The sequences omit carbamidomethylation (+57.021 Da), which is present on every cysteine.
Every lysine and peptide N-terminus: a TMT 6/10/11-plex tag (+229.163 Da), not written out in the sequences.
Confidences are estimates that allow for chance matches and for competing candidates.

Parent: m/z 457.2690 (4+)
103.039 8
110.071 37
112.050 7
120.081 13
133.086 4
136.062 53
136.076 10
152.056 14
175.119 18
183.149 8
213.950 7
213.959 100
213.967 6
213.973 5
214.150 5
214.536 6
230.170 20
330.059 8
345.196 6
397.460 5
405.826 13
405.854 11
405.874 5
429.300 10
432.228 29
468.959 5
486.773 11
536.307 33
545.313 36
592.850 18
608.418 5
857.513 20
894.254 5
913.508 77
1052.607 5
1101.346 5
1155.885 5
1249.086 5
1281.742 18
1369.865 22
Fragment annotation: 175.119 y1 +R, 857.513 y5, 486.773 y6^2+ +D, 536.307 y7^2+ +V, 592.850 y8^2+ +L, 1281.742 y9 +P, 345.196 b1 +D, 432.228 b2 +S, 545.313 b3 +L, 110.071 Imm-H, 230.170 cleaved tag
Suggested sequence: DSLPLVDTHSKR
Confidence: confident
Alternatives: none
Monoisotopic mass: 1825.0463 Da | Precursor mass error: +0.3 ppm | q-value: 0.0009 | Protein match: Vimentin (VIM, P08670) | Termini: one end was not made by the enzyme | Order not fixed by the main ion series: T8-K11

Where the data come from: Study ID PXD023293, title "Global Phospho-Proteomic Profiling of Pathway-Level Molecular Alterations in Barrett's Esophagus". The sample was sourced from Homo sapiens. The sample: material: esophageal biopsy; multiplexed: Barrett's esophagus, paired adjacent normal and non-Barrett's control biopsies. Digestion of the proteins employed trypsin. Instrument of acquisition: Q Exactive HF-X. The software merged each recognised isotope cluster into one peak at charge 1.